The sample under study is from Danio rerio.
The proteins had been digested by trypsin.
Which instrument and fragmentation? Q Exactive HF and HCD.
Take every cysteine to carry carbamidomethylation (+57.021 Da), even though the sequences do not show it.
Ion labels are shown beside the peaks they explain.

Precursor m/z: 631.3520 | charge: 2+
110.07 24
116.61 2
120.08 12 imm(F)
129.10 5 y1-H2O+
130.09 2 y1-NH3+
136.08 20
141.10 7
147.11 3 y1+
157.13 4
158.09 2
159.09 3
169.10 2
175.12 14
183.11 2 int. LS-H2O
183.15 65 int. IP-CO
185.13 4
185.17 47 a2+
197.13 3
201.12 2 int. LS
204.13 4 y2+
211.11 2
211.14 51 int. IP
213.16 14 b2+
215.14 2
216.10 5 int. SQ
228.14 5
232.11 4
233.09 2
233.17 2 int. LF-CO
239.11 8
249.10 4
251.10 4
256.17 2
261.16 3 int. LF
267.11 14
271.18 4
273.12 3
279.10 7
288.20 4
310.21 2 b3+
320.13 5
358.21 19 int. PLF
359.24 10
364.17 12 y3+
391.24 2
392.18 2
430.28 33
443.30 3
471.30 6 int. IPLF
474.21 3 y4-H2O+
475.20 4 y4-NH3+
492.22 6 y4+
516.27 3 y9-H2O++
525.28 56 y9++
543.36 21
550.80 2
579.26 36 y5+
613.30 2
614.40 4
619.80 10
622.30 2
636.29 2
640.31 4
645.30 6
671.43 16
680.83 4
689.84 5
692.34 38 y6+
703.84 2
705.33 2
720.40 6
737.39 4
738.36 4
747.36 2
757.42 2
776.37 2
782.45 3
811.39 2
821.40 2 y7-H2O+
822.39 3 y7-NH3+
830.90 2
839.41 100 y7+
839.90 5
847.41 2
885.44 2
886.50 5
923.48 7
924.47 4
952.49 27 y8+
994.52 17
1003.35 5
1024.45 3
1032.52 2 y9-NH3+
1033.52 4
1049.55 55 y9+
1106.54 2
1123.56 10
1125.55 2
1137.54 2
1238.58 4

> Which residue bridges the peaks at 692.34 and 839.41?
The step is 147.07; phenylalanine (F) has residue mass 147.07 and matches it.

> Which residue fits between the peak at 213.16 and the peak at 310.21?
The gap equals 97.05 and corresponds to proline (P), which has a residue mass of 97.05.

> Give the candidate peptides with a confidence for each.
VIPLFLSQCGK (99%)

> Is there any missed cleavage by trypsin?
There are none.

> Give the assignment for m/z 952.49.
The peak at m/z 952.49 is the ion y8+, which here means the last 8 residues (LFLSQCGK), charge 1+.